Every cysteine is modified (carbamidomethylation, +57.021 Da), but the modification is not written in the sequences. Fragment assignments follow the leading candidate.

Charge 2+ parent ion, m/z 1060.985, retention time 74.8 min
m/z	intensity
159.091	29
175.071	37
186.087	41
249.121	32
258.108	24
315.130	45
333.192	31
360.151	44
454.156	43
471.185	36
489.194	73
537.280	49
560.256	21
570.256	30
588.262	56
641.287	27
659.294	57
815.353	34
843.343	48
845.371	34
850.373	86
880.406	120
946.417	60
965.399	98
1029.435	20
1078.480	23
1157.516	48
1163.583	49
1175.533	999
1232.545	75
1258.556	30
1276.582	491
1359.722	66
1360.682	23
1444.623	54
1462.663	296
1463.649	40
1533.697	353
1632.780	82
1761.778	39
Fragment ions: 333.192 y2 +WK, 537.280 y4 +GF, 850.373 y7 +N[-17.0265]SE, 965.399 y8 +D, 1078.480 y9 +I, 1175.533 y10 +P, 1276.582 y11 +T, 1462.663 y12 +W, 1533.697 y13 +A, 1632.780 y14 +V, 175.071 b2 +SS, 360.151 b4 +GQ, 489.194 b5 +E, 588.262 b6 +V, 659.294 b7 +A, 845.371 b8 +W, 946.417 b9 +T, 1157.516 y10-H2O, 471.185 b5-H2O, 570.256 b6-H2O, 641.287 b7-H2O, 186.087 int GQ, 258.108 int QE, 315.130 int GQE, 159.091 immonium W
Rank 1: SSGQEVAWTPIDN[-17.0265]SEGFWK
Assignment confidence: more likely than not
Neutral mass: 2119.955 Da

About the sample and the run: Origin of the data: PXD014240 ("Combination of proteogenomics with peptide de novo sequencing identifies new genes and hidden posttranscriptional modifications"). Source species: Sordaria macrospora. Recorded for this sample: strain: R19027 (wild type); genotype: wild type; genome: PRJNA391581; material: mycelium; time: 7 days; medium: BMM liquid medium; method: trypsin digestion, pH 8. Proteolysis: trypsin.